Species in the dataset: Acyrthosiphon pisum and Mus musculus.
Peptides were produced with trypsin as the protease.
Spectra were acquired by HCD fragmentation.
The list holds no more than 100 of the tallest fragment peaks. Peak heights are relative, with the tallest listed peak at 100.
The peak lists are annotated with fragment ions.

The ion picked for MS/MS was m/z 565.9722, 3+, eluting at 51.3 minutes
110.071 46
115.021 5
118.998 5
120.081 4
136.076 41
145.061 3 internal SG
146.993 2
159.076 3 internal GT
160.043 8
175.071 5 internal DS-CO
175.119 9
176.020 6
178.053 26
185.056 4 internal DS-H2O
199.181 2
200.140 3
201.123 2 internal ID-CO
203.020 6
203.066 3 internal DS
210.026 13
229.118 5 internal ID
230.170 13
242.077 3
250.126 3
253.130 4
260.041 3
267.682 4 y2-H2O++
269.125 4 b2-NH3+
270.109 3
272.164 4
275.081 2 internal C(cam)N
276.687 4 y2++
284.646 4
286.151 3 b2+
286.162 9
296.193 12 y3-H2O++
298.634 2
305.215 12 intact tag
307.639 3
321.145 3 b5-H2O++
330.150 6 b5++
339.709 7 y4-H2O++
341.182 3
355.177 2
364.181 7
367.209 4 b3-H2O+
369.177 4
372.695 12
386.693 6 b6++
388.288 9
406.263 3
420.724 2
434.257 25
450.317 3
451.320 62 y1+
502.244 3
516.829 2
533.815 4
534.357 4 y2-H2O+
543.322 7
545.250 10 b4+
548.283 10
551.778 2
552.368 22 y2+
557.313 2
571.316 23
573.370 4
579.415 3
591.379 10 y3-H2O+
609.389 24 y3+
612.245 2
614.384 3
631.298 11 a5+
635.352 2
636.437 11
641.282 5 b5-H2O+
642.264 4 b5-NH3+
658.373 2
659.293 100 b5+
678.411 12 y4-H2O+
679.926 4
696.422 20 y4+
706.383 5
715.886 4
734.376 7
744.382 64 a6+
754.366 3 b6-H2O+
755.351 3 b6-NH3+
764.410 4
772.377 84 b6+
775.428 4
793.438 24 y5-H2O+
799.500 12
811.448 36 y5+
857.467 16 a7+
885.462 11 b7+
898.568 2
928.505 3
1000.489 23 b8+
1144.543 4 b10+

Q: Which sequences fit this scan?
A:
1) ERVC(cam)NLIDSGTK(tmtpro): 0.99

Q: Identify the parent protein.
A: Methylmalonate-semialdehyde/malonate-semialdehyde dehydrogenase [acylating], mitochondrial (Aldh6a1, Q9EQ20, Mus musculus), residues 365 to 376.

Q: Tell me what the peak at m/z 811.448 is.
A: m/z 811.448 is identified as y5+, representing the last 5 residues (DSGTK), charge 1+.

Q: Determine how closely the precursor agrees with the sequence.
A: A theoretical m/z of 565.9721 puts the error at +0.1 ppm.

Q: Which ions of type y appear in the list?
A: y1, y2, y3, y4 and y5.